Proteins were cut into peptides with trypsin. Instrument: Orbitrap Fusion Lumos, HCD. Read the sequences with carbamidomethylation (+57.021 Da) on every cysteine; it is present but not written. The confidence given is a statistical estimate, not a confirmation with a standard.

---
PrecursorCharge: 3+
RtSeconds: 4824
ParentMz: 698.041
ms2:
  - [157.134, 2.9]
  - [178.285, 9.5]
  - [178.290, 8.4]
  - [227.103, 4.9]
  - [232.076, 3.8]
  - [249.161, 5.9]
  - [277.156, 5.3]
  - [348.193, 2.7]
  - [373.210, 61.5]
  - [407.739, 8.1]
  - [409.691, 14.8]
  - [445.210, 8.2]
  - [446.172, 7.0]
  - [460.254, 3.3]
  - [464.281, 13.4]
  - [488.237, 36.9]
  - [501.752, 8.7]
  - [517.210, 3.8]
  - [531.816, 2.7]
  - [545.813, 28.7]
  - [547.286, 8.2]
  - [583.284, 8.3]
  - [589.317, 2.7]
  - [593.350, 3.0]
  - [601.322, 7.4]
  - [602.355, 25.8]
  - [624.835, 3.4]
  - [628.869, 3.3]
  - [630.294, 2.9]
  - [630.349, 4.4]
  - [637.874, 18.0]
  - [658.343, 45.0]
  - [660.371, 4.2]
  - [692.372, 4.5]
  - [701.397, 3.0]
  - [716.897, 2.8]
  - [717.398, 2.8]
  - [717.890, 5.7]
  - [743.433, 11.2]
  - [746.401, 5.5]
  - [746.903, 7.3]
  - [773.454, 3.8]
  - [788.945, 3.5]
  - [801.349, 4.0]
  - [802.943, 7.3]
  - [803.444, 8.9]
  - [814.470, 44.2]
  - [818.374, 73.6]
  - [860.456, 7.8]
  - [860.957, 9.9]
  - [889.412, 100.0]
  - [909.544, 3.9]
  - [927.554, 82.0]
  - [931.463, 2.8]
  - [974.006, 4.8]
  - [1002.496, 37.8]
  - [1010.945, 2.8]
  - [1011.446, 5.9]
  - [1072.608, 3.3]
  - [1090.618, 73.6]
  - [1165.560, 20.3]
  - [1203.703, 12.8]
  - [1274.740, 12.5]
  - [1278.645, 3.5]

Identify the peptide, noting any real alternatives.
KATLDTLALYLACGIDPEK (99%)

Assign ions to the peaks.
int(PE): 227.103
int(AC): 232.076
int(LY-CO): 249.161
int(LY): 277.156
int(ALY): 348.193
y3: 373.210
b8^2: 407.739
y7^2: 409.691
y8^2: 445.210
int(CGID): 446.172
b9^2: 464.281
y4: 488.237
y9^2: 501.752
b10^2: 545.813
y10^2: 583.284
b11-H2O^2: 593.350
y5: 601.322
b11^2: 602.355
b12-H2O^2: 628.869
b6: 630.349
b12^2: 637.874
y6: 658.343
p-NH3^3: 692.372
b13^2: 717.890
b7: 743.433
b14^2: 746.401
b14^2 iso1: 746.903
y7-NH3: 801.349
b15^2: 802.943
b15^2 iso1: 803.444
b8: 814.470
y7: 818.374
b16^2: 860.456
b16^2 iso1: 860.957
y8: 889.412
b9-H2O: 909.544
b9: 927.554
y9: 1002.496
b10-H2O: 1072.608
b10: 1090.618
y10: 1165.560
b11: 1203.703
b12: 1274.740
y11: 1278.645